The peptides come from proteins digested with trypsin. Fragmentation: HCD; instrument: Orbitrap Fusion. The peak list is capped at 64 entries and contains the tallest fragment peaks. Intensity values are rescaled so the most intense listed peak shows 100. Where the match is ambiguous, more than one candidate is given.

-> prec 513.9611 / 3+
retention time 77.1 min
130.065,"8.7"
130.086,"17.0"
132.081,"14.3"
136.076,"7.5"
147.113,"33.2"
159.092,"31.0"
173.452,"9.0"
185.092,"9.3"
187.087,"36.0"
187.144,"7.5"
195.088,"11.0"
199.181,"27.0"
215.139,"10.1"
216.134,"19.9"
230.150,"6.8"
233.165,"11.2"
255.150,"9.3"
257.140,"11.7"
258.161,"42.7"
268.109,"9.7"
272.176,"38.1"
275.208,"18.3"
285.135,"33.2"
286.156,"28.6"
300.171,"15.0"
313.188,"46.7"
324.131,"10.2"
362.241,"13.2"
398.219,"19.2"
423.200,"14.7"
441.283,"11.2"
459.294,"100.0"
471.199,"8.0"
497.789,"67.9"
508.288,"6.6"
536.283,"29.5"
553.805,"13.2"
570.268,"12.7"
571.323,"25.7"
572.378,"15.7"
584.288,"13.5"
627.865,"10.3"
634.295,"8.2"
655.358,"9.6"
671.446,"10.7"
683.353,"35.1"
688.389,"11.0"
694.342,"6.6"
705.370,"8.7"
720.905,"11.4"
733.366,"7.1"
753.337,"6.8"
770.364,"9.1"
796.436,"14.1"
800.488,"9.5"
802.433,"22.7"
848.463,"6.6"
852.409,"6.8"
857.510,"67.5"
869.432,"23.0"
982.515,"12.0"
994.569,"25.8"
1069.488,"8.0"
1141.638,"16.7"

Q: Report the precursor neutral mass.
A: Computed: 1538.861 Da. Method: (m/z − 1.00728) × 3.

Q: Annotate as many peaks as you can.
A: 130.086 (y1-NH3+); 147.113 (y1+); 159.092 (W immonium); 185.092 (internal-PS); 195.088 (internal-HG); 216.134 (internal-SK); 230.150 (y4++); 257.140 (internal-FH-CO); 258.161 (a2+); 272.176 (internal-WI-CO); 275.208 (y2+); 285.135 (internal-FH); 286.156 (b2+); 300.171 (internal-WI); 313.188 (internal-PSK); 324.131 (internal-HGE); 362.241 (y3+); 398.219 (internal-IFH); 423.200 (internal-HGEV); 441.283 (y4-H2O+); 459.294 (y4+); 471.199 (internal-FHGE); 497.789 (y9++); 508.288 (p-NH3+++); 571.323 (y10++); 572.378 (y5+); 627.865 (y11++); 671.446 (y6+); 720.905 (y12++); 800.488 (y7+); 857.510 (y8+); 869.432 (b7+); 994.569 (y9+); 1141.638 (y10+)

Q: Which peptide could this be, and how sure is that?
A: VWIFHGEVLPSKK 99%

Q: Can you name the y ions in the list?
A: y1, y2, y3, y4, y5, y6, y7, y8, y9, y10, y11 and y12.

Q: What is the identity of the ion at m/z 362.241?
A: That's y3+ at m/z 362.241, in other words the last 3 residues (SKK), charge 1+.

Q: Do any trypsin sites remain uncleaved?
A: 1 left uncut: after K12.

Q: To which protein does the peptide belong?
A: Small ribosomal subunit protein uS3 (rpsC, Q8RIG1), residues 202 to 214.